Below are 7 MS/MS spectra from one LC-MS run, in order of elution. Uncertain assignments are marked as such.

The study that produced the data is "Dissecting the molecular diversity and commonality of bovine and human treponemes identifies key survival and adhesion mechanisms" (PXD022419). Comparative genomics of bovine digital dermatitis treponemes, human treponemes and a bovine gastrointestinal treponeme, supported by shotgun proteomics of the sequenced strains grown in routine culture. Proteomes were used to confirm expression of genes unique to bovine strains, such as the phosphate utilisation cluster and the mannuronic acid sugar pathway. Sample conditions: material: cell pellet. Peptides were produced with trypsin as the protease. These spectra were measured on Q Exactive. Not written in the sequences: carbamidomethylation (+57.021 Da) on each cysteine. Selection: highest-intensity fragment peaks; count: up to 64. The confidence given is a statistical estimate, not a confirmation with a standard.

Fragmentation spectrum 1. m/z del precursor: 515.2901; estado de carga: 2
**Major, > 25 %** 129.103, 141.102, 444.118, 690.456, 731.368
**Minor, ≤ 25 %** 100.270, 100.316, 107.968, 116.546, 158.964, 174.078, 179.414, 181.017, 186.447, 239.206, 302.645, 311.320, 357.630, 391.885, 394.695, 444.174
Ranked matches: {"KVAIEAGADR": "60%"}
Fragment matches: y7 (731.368)

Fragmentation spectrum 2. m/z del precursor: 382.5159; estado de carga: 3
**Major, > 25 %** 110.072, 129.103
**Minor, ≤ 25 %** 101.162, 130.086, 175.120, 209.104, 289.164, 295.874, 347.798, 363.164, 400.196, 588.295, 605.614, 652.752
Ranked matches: unidentified

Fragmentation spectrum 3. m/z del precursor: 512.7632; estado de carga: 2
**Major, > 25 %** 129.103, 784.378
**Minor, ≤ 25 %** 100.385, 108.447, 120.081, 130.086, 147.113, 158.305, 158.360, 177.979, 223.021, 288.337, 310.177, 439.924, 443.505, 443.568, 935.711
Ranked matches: unknown

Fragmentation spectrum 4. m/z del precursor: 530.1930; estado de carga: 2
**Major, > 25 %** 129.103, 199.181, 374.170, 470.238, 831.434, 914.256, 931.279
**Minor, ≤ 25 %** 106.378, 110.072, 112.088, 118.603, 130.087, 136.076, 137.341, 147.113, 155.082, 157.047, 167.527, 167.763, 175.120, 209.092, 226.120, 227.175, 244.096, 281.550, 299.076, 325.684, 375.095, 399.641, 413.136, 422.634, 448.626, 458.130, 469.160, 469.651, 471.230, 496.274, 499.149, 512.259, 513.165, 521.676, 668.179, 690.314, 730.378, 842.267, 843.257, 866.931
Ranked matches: none found

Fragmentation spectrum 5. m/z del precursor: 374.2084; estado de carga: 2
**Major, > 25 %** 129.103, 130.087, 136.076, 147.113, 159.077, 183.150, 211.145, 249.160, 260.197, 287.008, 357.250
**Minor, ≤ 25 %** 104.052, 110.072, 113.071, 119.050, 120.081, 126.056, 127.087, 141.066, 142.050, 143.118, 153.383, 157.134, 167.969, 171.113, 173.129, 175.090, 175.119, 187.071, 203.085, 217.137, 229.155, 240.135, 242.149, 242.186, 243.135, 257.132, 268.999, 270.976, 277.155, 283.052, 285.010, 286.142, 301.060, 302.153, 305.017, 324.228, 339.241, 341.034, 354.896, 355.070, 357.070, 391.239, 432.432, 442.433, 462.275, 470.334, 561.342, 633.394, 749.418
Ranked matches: {"VADAMIK": "65%"}
Fragment matches: imm M (104.052), y1-H2O (129.103), y1-NH3 (130.087), a2 (143.118), y1 (147.113), b2 (171.113), y2-H2O (242.186), y2 (260.197), b3 (286.142), y3 (391.239), y4 (462.275)

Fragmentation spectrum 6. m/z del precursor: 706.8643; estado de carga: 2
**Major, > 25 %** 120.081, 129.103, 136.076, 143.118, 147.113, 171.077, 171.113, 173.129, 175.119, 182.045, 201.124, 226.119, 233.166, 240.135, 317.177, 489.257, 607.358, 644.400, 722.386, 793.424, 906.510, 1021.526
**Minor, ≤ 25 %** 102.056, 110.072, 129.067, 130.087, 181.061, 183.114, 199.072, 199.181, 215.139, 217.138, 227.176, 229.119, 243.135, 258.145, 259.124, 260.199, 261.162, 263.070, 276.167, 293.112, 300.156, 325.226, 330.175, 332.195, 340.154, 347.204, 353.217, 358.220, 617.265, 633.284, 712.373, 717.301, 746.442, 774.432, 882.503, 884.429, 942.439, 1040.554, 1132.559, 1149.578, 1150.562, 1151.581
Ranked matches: none found
Seems to contain ions of: DM[Oxidation]QDLADFIATR, 2+, precursor 706.33. Ions: y1 (175.119), b2 (263.070), y2 (276.167), y3 (347.204), y5 (607.358), y6 (722.386), y7 (793.424), y8 (906.510), y9 (1021.526)

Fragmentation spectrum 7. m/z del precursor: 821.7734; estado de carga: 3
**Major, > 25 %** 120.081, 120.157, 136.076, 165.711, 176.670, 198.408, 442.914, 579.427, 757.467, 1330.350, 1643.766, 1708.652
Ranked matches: no reliable match